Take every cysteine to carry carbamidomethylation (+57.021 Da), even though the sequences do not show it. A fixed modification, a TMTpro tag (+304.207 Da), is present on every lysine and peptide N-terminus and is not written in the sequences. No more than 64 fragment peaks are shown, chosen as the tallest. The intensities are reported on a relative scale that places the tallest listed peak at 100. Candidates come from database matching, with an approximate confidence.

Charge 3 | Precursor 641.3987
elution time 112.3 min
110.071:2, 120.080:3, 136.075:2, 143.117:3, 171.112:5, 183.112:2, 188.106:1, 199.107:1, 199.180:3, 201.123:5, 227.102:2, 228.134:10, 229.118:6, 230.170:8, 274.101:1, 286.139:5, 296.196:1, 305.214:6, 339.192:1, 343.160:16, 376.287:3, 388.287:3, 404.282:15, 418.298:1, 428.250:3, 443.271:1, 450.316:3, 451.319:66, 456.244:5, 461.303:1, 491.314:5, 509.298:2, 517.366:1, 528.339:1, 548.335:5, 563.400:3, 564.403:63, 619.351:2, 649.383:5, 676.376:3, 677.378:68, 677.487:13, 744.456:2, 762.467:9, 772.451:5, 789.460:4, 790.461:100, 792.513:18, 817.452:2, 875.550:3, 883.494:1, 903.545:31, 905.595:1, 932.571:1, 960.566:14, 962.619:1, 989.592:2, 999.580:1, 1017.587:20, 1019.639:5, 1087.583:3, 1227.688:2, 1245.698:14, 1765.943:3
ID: VSGELIGGLDIIK 99%
Modifications: only the fixed ones
Chemical formula: C75[13C]14H154N16[15N]4O25
Calculated mass: 1921.1745 Da
Error: -0.1 ppm
Share of listed intensity explained: 88%
Cleavages seen: 12 of 12
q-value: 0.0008
From protein: Glutaredoxin-3 (Glrx3, Q9CQM9)
Residues: 207-219
Taxon: Mus musculus
Specificity: one end was not made by the enzyme
Order not shown by the fragments: none
Marked peaks:
- 143.12: IG-CO internal
- 171.11: IG internal
- 201.12: LD-CO internal
- 228.13: IGG internal
- 229.12: LD internal
- 274.10: SGE internal
- 286.14: GLD internal
- 305.21: intact tag
- 343.16: GGLD internal
- 376.29: a1
- 404.28: b1
- 451.32: y1
- 491.31: b2
- 548.34: b3
- 564.40: y2
- 649.38: a4
- 677.38: b4
- 677.49: y3
- 762.47: a5
- 772.45: b5-H2O
- 790.46: b5
- 792.51: y4
- 875.55: a6
- 903.55: b6
- 905.60: y5
- 932.57: a7
- 960.57: b7
- 962.62: y6
- 989.59: a8
- 999.58: b8-H2O
- 1017.59: b8
- 1019.64: y7
- 1227.69: b10-H2O
- 1245.70: b10

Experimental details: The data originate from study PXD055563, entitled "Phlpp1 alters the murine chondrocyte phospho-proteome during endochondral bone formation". Source organism: Mus musculus. Recorded for this sample: material: chondrocytes; extract: total protein (unenriched); fraction: 10. Protease used: trypsin. Acquisition was done on Orbitrap Fusion Lumos.